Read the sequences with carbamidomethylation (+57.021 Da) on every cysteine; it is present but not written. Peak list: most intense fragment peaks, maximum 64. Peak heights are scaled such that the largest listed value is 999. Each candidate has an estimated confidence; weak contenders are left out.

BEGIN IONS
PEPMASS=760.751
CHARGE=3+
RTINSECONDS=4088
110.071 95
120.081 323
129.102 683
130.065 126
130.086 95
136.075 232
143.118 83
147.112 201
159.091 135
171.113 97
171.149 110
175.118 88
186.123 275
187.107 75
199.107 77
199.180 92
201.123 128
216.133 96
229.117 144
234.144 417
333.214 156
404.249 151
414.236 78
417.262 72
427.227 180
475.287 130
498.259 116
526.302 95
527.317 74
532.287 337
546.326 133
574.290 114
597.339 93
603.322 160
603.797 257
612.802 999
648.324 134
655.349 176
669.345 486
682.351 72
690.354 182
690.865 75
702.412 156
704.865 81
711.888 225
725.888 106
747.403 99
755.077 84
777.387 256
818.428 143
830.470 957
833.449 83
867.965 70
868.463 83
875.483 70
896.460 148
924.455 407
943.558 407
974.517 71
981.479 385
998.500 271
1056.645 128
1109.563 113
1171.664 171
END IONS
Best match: RLFDASSFGKDLLAGGVAAAVSK
How sure: very high, 99%
Alternative assignments: none
Mods: none; Chemical formula: C102H166N28O31; Backbone bonds with an ion: 19 of 22; Source protein: ADP/ATP translocase 4 (SLC25A31, Q9H0C2); Species: Homo sapiens; Observed mass: 2279.231 Da
Assignments:
ion	m/z
Imm-F	120.081
y_1-H2O	129.102
y_1-NH3	130.086
internal-VA-CO	143.118
y_1	147.112
internal-VA	171.113
internal-GK	186.123
internal-VS	187.107
internal-DL-CO	201.123
y_2-H2O	216.133
internal-DL	229.117
y_2	234.144
y_3	333.214
y_4	404.249
internal-GKDL	414.236
b_3	417.262
y_5	475.287
b_4	532.287
y_6	546.326
b_5	603.322
b_11-H2O++	603.797
b_11++	612.802
b_12++	669.345
b_6	690.354
y_8	702.412
b_13++	725.888
prec-NH3+++	755.077
b_7	777.387
b_16++	818.428
y_10	830.470
b_17++	867.965
b_17++ 13C	868.463
a_8	896.460
b_8	924.455
y_11	943.558
b_20++	974.517
b_9	981.479
y_12	1056.645
b_10	1109.563
y_13	1171.664

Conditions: Taxonomy: Homo sapiens. Recorded for this sample: material: ejaculated spermatozoa. Digestion: trypsin. Fragmentation by HCD.